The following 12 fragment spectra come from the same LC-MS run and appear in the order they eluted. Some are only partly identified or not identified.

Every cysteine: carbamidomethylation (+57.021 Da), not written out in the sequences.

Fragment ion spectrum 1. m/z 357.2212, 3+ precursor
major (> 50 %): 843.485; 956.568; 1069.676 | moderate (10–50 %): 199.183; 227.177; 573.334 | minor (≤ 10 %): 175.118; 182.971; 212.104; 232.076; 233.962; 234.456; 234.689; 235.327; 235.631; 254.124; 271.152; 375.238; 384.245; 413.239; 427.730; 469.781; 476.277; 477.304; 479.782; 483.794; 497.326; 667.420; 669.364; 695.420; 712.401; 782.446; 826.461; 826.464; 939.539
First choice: unidentified

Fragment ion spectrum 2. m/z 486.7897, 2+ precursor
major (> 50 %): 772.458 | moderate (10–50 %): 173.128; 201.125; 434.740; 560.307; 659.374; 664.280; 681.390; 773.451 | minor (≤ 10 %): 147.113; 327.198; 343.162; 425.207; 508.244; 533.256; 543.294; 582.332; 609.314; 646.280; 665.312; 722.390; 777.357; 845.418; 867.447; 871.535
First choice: TVIVNEVAK (95%)
Modifications: none | Precursor mass error: -0.3 ppm | Cleavages seen: 5 of 8 | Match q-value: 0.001 | Taxon: Cicer arietinum | Residues whose order the peaks leave open: N5-A8
Explained peaks: 147.113: y1+, 173.128: a2+, 201.125: b2+, 343.162: int. VNE, 560.307: y5+, 659.374: y6+, 772.458: y7+, 871.535: y8+

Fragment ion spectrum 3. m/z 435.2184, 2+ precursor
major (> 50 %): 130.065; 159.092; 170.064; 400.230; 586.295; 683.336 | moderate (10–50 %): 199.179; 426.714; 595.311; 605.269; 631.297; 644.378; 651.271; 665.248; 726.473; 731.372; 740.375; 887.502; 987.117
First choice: WPDAPQR (70%)
Explained peaks: 159.092: immonium W, 400.230: y3+, 586.295: y5+, 683.336: y6+

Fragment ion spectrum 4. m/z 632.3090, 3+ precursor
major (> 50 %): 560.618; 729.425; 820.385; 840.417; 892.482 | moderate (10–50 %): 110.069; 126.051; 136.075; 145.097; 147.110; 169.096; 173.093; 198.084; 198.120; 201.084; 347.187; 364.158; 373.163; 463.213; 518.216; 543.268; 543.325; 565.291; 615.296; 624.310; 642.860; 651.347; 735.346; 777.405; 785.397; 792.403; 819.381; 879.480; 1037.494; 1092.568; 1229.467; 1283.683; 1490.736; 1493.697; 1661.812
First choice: none found

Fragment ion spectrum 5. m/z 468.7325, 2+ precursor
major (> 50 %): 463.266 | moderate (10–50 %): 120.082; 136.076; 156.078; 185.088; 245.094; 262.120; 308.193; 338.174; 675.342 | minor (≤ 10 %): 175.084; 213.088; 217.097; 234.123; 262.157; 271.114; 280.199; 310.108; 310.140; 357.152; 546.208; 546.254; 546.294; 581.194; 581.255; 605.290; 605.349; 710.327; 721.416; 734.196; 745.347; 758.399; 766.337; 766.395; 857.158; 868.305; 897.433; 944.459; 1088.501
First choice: unassigned

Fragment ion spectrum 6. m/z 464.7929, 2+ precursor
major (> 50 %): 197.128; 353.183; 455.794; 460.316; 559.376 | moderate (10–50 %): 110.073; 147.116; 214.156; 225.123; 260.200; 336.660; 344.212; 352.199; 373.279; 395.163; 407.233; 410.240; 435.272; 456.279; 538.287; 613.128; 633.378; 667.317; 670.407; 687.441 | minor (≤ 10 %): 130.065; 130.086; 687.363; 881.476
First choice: QLQVSLLK (95%)
Modifications: none | Precursor mass error: -4.4 ppm | Cleavages seen: 5 of 7 | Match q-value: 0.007 | Taxon: Cicer arietinum | Residues whose order the peaks leave open: Q1-L2, L7-K8
Explained peaks: 130.086: y1-NH3+, 214.156: a2+, 225.123: b2-NH3+, 260.200: y2+, 352.199: b3-H2O+, 353.183: b3-NH3+, 373.279: y3+, 455.794: precursor-H2O++, 456.279: precursor-NH3++, 460.316: y4+, 559.376: y5+, 670.407: y6-NH3+, 687.441: y6+

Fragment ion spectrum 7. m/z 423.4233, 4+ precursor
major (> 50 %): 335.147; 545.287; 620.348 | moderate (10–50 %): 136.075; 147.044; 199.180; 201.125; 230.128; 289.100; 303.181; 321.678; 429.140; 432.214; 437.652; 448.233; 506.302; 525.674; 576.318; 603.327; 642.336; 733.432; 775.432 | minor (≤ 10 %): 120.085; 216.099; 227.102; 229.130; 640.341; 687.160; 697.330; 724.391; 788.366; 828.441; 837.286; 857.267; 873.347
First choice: not identified

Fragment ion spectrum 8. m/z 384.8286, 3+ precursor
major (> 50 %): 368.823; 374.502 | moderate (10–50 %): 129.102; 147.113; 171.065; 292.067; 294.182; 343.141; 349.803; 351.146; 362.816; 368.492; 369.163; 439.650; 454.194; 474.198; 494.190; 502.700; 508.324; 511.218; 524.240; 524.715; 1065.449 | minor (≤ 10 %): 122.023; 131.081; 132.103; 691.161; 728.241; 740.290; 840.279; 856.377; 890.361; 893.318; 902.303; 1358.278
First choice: unknown

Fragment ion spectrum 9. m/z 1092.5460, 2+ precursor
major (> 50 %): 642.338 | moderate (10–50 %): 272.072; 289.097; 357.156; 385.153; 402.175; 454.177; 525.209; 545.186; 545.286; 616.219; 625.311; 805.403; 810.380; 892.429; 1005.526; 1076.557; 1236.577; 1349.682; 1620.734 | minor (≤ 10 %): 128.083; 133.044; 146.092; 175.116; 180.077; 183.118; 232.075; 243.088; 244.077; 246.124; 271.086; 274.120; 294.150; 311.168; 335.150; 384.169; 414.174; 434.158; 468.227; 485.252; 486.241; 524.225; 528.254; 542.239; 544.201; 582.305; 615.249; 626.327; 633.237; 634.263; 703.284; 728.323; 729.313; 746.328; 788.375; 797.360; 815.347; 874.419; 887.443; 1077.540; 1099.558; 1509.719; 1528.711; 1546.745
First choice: unidentified

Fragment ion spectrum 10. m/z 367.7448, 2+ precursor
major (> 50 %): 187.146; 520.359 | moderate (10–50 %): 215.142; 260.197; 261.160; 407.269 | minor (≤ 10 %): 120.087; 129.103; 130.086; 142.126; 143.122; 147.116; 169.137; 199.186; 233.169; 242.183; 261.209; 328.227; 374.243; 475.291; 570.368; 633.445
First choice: unknown

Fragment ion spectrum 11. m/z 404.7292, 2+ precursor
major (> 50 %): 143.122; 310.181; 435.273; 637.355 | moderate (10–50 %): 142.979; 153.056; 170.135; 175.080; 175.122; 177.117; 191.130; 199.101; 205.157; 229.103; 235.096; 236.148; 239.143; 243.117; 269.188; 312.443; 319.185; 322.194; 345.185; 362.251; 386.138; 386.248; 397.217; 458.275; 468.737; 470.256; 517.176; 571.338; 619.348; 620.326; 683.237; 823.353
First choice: not identified

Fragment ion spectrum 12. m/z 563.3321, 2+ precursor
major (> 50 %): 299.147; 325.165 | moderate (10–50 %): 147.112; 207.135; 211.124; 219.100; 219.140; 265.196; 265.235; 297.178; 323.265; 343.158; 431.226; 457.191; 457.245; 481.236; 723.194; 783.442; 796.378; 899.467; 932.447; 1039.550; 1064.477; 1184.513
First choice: unknown

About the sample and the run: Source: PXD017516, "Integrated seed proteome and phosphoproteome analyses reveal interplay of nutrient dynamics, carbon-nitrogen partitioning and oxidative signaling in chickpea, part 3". Sample source (organism): Cicer arietinum. Experimental condition: material: seed; extract: TiO2 phosphopeptide enrichment. For digestion, trypsin was used. Note that the instrument was TripleTOF 6600.